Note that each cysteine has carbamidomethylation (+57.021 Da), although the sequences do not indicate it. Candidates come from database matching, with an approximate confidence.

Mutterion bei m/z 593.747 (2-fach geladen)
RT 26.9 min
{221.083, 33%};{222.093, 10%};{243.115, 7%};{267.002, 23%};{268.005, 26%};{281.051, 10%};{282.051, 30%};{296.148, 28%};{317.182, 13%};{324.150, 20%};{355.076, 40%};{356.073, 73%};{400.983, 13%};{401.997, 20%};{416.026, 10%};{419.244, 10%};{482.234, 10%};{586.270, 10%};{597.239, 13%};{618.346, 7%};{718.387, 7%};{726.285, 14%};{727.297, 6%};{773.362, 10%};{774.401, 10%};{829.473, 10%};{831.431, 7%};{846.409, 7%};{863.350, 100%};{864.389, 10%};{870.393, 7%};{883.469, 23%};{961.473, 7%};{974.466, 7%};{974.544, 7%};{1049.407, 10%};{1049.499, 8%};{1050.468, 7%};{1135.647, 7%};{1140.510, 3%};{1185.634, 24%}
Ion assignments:
597.239 → y4
726.285 → y5 +E
863.350 → y6 +H
1049.407 → y7 +W
324.150 → b2 +HW
296.148 → a2
Best candidate: HWHEDCFR, probability 99%
PTMs: only the fixed ones; Chemical formula: C52H67N17O14S; Cleavages seen: 4 of 7; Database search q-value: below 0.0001; Measured neutral mass: 1185.479 Da; Residues whose order the peaks leave open: D5-R8

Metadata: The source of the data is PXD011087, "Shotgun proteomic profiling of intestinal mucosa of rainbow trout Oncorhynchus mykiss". Origin (species): Oncorhynchus mykiss. The sample: material: posterior intestinal mucosa; treatment: mock exposure (sterile tryptic soya broth); time: 3 days post exposure; extract: FASP tryptic digest. Digestion protease: trypsin. What were the spectra measured on? TripleTOF 5600.